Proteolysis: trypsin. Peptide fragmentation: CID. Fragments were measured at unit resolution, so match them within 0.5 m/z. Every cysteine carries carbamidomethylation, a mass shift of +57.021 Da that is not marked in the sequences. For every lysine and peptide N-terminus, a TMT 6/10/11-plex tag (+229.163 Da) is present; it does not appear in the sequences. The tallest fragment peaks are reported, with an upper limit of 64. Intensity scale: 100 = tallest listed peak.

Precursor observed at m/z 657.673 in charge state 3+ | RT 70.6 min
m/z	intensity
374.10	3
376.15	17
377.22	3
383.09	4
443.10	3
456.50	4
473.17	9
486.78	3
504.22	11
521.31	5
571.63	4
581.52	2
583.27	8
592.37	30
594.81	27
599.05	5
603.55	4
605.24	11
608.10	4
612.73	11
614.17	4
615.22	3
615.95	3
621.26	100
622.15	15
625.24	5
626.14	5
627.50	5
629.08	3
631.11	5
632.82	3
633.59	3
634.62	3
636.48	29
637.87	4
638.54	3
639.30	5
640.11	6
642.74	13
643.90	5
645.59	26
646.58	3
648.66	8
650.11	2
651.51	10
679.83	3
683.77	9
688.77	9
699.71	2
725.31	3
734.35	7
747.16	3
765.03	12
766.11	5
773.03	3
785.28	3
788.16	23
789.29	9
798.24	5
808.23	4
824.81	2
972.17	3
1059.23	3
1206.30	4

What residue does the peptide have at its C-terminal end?
Lysine, K.

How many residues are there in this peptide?
The peptide has 13 residues.

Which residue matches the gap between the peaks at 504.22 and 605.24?
The step is 101.02; threonine (T) has residue mass 101.05 and matches it.

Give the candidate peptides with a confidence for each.
GLDSWPSSFCTQK
Confidence in the match: 99%

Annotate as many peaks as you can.
376.15	y1
504.22	y2
605.24	y3
592.37	y8^2+
788.16	b5
443.10	b6^2+
683.77	b10^2+
734.35	b11^2+
798.24	b12^2+
583.27	y8-H2O^2+
594.81	b9-H2O^2+
651.51	precursor-H2O^3+
377.22	y1 isotope
789.29	b5 isotope

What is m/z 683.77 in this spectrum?
m/z 683.77 represents b10^2+, namely the first 10 residues (GLDSWPSSFC), charge 2+.

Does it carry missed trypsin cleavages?
No site was missed.

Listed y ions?
y1, y2, y3 and y8.

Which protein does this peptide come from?
RB1-inducible coiled-coil protein 1 (Rb1cc1, Q9ESK9), residues 553 to 565.